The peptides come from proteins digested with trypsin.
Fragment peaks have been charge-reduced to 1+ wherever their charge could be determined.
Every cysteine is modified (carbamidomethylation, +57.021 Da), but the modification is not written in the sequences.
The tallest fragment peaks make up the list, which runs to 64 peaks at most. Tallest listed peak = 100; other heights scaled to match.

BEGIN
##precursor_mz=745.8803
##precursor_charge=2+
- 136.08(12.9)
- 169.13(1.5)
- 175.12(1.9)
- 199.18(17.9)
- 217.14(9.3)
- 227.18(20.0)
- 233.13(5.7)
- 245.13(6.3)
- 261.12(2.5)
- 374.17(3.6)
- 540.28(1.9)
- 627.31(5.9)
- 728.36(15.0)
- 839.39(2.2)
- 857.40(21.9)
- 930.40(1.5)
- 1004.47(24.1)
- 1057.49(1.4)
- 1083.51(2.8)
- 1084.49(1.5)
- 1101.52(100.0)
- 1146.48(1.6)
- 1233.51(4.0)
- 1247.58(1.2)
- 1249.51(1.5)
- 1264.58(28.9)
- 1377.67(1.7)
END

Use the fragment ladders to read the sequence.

Precursor neutral mass is 1489.746 Da (m/z 745.8803, charge state 2+).

In the y series, reading runs from the C-terminus and begins at water plus a proton (19.018):
y1 175.12: +156.10 = R
y? 540.28: +365.16 = a gap, left open
y? 627.31: +87.03 = S
y? 728.36: +101.05 = T
y? 857.40: +129.04 = E
y? 1004.47: +147.07 = F
y? 1101.52: +97.05 = P
y? 1264.58: +163.06 = Y
y? 1377.67: +113.09 = L/I
Final y -> MH+: 113.08 = L/I

Result: LLYPFETS[gap 365.16]R, incomplete where a mass is shown. I and L are not distinguished.

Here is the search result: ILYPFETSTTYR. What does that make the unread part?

Gap 365.16 -> TTY (365.159)
Whole peptide: calculated 1489.745 Da, measured 1489.746.

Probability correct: 99%
Marked peaks: y_9 = 1101.52, y_10 = 1264.58, y_8 = 1004.47, y_7 = 857.40, b_2 = 227.18, a_2 = 199.18, y_6 = 728.36, imm Y = 136.08, internal-PF-CO = 217.14, internal-PF = 245.13, y_5 = 627.31, internal-YP-CO = 233.13, internal-PFE = 374.17, y_9-H2O = 1083.51, internal-YP = 261.12, y_7-H2O = 839.39, y_1 = 175.12, y_4 = 540.28, y_11 = 1377.67, y_9-NH3 = 1084.49